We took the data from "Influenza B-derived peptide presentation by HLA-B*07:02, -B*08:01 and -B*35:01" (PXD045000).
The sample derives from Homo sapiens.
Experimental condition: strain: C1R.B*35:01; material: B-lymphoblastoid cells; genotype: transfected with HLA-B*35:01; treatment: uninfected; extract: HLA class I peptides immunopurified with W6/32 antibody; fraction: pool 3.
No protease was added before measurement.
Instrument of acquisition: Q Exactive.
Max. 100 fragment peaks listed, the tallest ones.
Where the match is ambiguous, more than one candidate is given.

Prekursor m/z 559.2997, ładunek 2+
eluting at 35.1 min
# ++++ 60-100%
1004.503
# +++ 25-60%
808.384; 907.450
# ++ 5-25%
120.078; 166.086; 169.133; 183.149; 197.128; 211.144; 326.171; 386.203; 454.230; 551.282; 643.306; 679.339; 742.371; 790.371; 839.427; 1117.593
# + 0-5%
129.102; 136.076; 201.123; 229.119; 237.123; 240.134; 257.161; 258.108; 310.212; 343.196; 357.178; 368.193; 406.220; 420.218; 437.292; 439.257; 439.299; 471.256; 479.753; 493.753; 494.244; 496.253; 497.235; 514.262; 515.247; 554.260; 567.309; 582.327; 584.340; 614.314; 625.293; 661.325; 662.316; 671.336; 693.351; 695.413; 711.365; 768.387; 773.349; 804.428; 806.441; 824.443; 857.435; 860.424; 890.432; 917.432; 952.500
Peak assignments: {"y9": 1004.503, "y7": 808.384, "y8": 907.450, "internal PV-CO": 169.133, "y7-H2O": 790.371, "internal PV": 197.128, "y5": 551.282, "y6": 679.339, "prec": 1117.593, "b2": 211.144, "y1": 166.086, "a2": 183.149, "internal PVE": 326.171, "internal EQK": 386.203, "y8++": 454.230, "internal PVEQK": 582.327, "y6-NH3": 662.316, "internal PVEQKE": 711.365, "y6-H2O": 661.325, "b4": 439.257, "internal EQ": 258.108, "internal EQKE": 515.247, "b3": 310.212, "internal QK": 257.161, "internal EQK-H2O": 368.193, "internal VEQ": 357.178, "y2": 237.123, "b5": 567.309, "y9-H2O++": 493.753, "b9": 952.500, "y8-NH3": 890.432, "internal VE": 229.119, "internal VE-CO": 201.123, "b7-H2O": 806.441, "b7": 824.443, "y9-NH3++": 494.244, "b6": 695.413}
First choice: IPVEQKEGAF
Probability correct: 0.99
Modified residues: none | Formula: C51H80N12O16 | Mass error: +3.0 ppm | Explained intensity: 83% | Bond coverage: 9 of 9 | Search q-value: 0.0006